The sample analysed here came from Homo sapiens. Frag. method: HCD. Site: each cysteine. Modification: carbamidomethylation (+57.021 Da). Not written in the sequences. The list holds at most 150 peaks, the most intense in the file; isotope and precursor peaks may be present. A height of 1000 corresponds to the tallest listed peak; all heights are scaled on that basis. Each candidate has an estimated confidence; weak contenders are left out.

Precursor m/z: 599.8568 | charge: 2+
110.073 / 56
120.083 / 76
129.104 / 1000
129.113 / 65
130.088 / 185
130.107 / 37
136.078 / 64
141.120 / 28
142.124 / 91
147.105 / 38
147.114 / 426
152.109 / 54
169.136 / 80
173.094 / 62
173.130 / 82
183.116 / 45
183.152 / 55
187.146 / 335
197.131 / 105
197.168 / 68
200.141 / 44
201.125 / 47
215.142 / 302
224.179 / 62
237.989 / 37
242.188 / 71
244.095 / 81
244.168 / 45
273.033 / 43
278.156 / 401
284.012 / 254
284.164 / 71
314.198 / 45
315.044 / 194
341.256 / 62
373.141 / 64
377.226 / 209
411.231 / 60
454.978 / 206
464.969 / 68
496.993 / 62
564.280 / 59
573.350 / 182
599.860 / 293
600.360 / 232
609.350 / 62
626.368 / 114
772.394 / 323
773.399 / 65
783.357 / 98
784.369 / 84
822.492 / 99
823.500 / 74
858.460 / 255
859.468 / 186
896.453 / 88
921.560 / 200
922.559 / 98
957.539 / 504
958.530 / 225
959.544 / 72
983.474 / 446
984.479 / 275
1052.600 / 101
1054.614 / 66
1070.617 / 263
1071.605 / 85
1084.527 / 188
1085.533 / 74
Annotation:
y1 +K	147.114
y2 +M	278.156
y3 +V	377.226
y5 +PV	573.350
y8 +NGN	858.460
y10 +LV	1070.617
b2 +KL	242.188
b3 +V	341.256
b6 +NGN	626.368
b8 +PV	822.492
b9 +V	921.560
b10 +M	1052.600
y1-H2O	129.104
y1-NH3	130.088
b2-H2O	224.179
parent++	599.860
y1-H2O M+1	130.107
parent++ M+1	600.360
b8 M+1	823.500
y8 M+1	859.468
b9 M+1	922.559
ID: KLVNGNPVVMK
Est. probability: 0.99
Alternatives: none close
PTMs: none; Molecular formula: C53H95N15O14S; Monoisotopic mass: 1197.6904 Da; Precursor error: +7.2 ppm; Share of listed intensity explained: 45%; Cleavages seen: 7 of 10; Order not shown by the fragments: N4-N6, P7-V8